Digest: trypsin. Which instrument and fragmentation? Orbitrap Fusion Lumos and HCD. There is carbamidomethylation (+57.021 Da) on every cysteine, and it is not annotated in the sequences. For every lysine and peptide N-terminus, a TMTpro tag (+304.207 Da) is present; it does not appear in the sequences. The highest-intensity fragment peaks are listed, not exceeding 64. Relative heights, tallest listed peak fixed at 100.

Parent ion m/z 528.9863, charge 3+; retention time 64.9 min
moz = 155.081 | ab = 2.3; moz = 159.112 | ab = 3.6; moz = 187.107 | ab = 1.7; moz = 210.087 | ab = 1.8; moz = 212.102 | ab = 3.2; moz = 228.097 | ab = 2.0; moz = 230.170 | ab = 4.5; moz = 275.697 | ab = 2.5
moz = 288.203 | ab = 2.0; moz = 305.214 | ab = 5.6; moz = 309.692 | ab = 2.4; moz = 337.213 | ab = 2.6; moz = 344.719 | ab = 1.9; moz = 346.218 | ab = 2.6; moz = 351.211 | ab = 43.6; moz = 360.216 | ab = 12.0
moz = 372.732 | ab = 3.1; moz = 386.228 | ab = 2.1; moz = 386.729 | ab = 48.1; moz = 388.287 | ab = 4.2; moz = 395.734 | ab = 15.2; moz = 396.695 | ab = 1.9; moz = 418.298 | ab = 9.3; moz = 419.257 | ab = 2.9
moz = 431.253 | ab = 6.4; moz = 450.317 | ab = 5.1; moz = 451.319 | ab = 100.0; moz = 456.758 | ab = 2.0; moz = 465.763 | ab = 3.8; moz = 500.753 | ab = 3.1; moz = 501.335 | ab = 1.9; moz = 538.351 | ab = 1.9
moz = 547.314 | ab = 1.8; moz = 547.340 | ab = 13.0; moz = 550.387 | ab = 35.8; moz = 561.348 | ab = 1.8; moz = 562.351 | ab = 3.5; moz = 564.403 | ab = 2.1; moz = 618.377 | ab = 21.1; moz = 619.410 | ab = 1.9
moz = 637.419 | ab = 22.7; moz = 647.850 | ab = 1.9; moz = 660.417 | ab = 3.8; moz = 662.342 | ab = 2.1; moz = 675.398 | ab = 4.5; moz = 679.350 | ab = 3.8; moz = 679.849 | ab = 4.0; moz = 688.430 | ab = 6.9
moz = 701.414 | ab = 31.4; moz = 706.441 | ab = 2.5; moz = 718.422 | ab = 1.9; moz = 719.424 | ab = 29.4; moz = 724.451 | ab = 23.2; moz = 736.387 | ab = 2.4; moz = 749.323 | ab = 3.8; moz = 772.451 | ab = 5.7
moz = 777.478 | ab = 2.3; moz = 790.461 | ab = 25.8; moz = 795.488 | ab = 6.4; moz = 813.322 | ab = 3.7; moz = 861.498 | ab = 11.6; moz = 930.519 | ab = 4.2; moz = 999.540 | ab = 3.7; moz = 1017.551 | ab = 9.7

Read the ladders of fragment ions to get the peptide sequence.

Charge 3+ and m/z 528.9863 put the neutral mass of the precursor at 1583.937 Da.

y series (read from the C-terminus; start 19.018, water plus a proton):
y1 451.319: +432.301 = K(+304.21)
y2 550.387: +99.068 = V
y3 637.419: +87.032 = S
y4 724.451: +87.032 = S
y5 795.488: +71.037 = A
From the end of the y ladder to the whole peptide (MH+): 789.46 = a gap of unknown composition

b ions, from the N-terminus, starting at a proton (1.007):
b1 418.298: +417.291 = L/I with the terminal +304.21
b2 547.340: +129.042 = E
b3 618.377: +71.037 = A
b4 719.424: +101.047 = T
b5 790.461: +71.037 = A
b6 861.498: +71.037 = A

Result: LEATAASSVK, 1583.938 Da (calculated). Telling L from I takes more than these masses.

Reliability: secure
Peak assignments: int(SV-CO) at 159.112 | int(SV) at 187.107 | y2++ at 275.697 | intact tag at 305.214 | b1+ at 418.298 | y1+ at 451.319 | b2+ at 547.340 | y2+ at 550.387 | b3+ at 618.377 | y3-H2O+ at 619.410 | y3+ at 637.419 | b4-H2O+ at 701.414 | y4-H2O+ at 706.441 | b4+ at 719.424 | y4+ at 724.451 | b5-H2O+ at 772.451 | y5-H2O+ at 777.478 | b5+ at 790.461 | y5+ at 795.488 | b6+ at 861.498 | b7-H2O+ at 930.519 | b8-H2O+ at 1017.551